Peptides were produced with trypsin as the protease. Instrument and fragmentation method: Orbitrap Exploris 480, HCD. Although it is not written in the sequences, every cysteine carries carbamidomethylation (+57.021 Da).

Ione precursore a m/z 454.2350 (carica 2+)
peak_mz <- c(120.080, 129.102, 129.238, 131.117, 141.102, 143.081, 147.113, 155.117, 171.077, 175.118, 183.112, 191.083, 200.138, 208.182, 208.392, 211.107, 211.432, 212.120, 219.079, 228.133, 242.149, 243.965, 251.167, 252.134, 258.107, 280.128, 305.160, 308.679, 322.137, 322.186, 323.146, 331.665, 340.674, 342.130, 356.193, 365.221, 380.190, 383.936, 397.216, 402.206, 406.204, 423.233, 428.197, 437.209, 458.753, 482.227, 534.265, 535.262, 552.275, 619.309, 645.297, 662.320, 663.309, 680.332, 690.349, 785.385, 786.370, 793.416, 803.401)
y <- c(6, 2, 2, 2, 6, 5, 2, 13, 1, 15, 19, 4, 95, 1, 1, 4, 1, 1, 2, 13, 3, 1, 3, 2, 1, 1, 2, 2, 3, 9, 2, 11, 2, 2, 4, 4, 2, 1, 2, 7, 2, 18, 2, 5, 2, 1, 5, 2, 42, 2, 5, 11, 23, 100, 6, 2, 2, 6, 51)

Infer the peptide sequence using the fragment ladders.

With a charge of 2+, the precursor at m/z 454.2350 amounts to 906.455 Da as a neutral molecule.

y ladder as read from the C-terminus, with water plus a proton (19.018) as the base:
y1 175.118: +156.100 = R
y2 322.186: +147.068 = F
y3 423.233: +101.047 = T
y4 552.275: +129.042 = E
y5 680.332: +128.057 = Q
y6 793.416: +113.084 = L/I
Intact peptide (MH+) less the final y ion: 114.05 = N

b ladder from the N-terminus, baseline proton = 1.007:
b2 228.133: +227.126 = maybe A + R, or L/I + N, or Q + V; order not shown
b3 356.193: +128.060 = Q

matched_peptide = NLQETFR; calculated_mass = 906.456 Da. The steps do not tell L from I, so the letters chosen there are not shown by the ladders.

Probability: 0.99
Peak identities: 120.080: imm(F); 175.118: y1; 200.138: a2; 211.107: b2-NH3; 228.133: b2; 242.149: internal LQ; 258.107: internal QE; 305.160: y2-NH3; 322.186: y2; 331.665: y5-H2O(2+); 340.674: y5(2+); 356.193: b3; 397.216: y6(2+); 406.204: y3-NH3; 423.233: y3; 534.265: y4-H2O; 552.275: y4; 662.320: y5-H2O; 663.309: y5-NH3; 680.332: y5; 793.416: y6